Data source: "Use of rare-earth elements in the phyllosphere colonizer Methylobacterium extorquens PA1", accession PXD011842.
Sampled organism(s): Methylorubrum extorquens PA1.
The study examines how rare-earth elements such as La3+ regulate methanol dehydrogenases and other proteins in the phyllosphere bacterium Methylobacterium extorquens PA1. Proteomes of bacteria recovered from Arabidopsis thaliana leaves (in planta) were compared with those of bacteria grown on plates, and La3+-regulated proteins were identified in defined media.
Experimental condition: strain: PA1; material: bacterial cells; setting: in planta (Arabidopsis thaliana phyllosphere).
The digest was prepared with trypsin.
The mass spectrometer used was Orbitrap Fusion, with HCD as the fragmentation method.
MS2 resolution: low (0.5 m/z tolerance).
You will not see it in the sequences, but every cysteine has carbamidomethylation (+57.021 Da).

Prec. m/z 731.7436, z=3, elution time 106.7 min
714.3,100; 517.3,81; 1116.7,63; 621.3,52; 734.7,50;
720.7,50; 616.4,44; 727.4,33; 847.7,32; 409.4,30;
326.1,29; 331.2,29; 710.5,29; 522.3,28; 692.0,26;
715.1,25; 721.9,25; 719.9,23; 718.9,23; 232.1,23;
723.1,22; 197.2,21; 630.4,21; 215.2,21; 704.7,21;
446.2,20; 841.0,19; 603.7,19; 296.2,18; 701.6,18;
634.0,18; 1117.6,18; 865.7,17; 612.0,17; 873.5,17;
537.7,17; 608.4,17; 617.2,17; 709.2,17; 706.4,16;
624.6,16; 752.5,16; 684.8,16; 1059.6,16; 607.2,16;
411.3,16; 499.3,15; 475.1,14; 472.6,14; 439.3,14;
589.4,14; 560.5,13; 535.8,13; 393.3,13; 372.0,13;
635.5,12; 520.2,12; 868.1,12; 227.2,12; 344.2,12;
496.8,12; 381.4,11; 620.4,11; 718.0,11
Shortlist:
  ELTLPVVIIVGADDQIADVGR (prob. 0.99)
Error: +1.7 ppm
Protein's organism: Methylorubrum extorquens
Observed mass: 2192.209 Da
Order taken from the database: E1-T3, L4-V7, D14-Q15, G20-R21
Marked peaks:
m/z 232.1: y2
m/z 331.2: y3
m/z 446.2: y4
m/z 517.3: y5
m/z 630.4: y6
m/z 873.5: y8
m/z 1059.6: y10
m/z 1116.7: y11
m/z 608.4: y12²⁺
m/z 344.2: b3
m/z 752.5: b7
m/z 603.7: b12²⁺
m/z 499.3: y5-H2O
m/z 439.3: b4-H2O
m/z 635.5: b6-H2O
m/z 215.2: a2 or y2-NH3
m/z 865.7: b17-H2O²⁺ or b8
m/z 1117.6: y11 iso1